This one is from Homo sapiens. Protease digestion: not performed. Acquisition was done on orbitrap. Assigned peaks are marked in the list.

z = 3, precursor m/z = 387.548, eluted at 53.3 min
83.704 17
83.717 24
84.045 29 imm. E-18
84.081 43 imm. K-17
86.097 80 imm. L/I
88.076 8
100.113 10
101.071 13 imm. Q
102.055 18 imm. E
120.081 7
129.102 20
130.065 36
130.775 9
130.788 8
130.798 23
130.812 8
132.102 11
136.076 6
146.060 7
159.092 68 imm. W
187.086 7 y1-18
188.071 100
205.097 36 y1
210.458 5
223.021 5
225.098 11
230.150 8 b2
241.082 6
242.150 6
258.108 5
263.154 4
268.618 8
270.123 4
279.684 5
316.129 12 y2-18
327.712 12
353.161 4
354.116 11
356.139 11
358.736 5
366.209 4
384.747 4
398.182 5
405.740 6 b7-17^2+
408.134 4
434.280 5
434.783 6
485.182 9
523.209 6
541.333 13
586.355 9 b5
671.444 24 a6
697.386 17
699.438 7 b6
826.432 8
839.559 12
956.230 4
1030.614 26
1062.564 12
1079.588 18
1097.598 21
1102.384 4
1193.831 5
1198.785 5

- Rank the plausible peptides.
    KTKEVIQEW (95%)

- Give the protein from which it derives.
  Talin-1 (TLN1, Q9Y490), residues 343 to 351; the same sequence is also encoded elsewhere (other genes: 1).

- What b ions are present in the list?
  b2, b5 and b6.

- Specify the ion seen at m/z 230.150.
  m/z 230.150 is labelled b2, which refers to the first 2 residues (KT), charge 1+.